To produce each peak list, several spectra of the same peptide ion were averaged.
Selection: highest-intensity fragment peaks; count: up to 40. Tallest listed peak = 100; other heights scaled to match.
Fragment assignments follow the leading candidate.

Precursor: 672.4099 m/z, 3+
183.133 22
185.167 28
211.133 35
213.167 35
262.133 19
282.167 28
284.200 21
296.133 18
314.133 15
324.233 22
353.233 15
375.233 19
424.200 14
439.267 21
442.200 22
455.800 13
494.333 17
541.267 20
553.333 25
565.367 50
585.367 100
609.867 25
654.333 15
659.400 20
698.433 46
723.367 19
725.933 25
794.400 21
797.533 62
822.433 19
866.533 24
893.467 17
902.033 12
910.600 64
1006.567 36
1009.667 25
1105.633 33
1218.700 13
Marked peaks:
- y2, 262.133
- y3, 375.233
- y5, 585.367
- y6, 698.433
- y7, 797.533
- y8, 910.600
- y8++, 455.800
- y9, 1009.667
- y13++, 725.933
- y16++, 866.533
- y17++, 902.033
- b2, 213.167
- b3, 284.200
- b5, 494.333
- b6, 565.367
- b10, 1006.567
- b11, 1105.633
- b12, 1218.700
- a2, 185.167
- internal PDT, 314.133
- internal IPL, 324.233
- internal PDTQ, 442.200
- internal PDTQV, 541.267
Peptide matches: {"LVAPLAPDTQVLVIPLLDK": "very high"}
Modified residues: none
Elemental formula: C95H163N21O26
Calculated mass: 2014.2078 Da
Share of listed intensity explained: 70%
Bond coverage: 11 of 18
From protein: cGMP-dependent 3',5'-cyclic phosphodiesterase (Pde2a, Q01062)
Protein positions: 126-144

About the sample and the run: Source organism: Rattus norvegicus. The fragmentation method was CID.